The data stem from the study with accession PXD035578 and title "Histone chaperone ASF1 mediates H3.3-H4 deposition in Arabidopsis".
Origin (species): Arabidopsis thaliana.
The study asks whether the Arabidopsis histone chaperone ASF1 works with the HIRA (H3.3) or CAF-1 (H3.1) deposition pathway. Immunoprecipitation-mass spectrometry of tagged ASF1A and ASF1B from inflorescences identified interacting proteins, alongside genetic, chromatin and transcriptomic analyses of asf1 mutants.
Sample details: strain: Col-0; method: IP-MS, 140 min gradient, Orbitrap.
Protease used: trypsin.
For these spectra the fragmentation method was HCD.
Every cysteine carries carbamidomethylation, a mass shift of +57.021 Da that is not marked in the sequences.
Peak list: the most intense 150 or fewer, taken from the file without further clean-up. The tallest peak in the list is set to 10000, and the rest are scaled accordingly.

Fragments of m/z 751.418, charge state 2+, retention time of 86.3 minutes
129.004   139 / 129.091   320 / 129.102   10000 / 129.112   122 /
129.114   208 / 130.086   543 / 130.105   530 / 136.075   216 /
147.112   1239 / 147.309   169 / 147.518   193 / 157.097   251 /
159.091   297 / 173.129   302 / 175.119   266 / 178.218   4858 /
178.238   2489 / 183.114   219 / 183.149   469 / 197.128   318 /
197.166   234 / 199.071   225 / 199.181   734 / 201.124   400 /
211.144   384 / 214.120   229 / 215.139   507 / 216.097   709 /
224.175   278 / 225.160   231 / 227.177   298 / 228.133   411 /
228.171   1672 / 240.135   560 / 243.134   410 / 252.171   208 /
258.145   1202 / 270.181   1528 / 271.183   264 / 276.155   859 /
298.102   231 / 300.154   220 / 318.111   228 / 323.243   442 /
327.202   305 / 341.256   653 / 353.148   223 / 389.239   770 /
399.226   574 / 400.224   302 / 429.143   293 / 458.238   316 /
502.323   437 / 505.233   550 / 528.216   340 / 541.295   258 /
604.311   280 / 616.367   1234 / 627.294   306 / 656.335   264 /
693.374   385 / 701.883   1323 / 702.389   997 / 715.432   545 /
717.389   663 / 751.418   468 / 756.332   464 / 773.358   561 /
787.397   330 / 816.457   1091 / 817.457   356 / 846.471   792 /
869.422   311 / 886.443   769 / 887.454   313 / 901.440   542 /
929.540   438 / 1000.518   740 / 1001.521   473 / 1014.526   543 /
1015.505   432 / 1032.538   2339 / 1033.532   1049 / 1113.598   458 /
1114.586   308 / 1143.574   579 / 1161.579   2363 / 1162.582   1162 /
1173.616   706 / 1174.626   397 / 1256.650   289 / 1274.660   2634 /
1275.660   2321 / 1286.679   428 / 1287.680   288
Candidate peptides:
1) VKLEGEMVNLLEK (prob. 0.99)
Modified residues: none
Molecular formula: C66H116N16O21S
Calculated mass: 1500.8222 Da
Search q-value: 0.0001
Observed mass: 1500.821 Da
Residues the ladder does not order: G5-E6
Peak assignments: 147.112 y(1) +K, 276.155 y(2) +E, 389.239 y(3) +L, 502.323 y(4) +L, 616.367 y(5) +N, 715.432 y(6) +V, 846.471 y(7) +M, 1032.538 y(9) +GE, 1161.579 y(10) +E, 1274.660 y(11) +L, 701.883 y(12)(2+) +K, 228.171 b(2) +VK, 341.256 b(3) +L, 787.397 b(7), 1000.518 b(9) +VN, 1113.598 b(10) +L, 129.102 y(1)-H2O, 130.086 y(1)-NH3, 258.145 y(2)-H2O, 1014.526 y(9)-H2O, 1015.505 y(9)-NH3, 1143.574 y(10)-H2O, 1256.650 y(11)-H2O, 693.374 y(12)-NH3(2+), 211.144 b(2)-NH3, 323.243 b(3)-H2O, 751.418 parent(2+), 300.154 int LEG, 318.111 int GEM, 327.202 int VNL, 702.389 y(12)(2+) iso1, 1001.521 b(9) iso1, 1162.582 y(10) iso1, 1275.660 y(11) iso1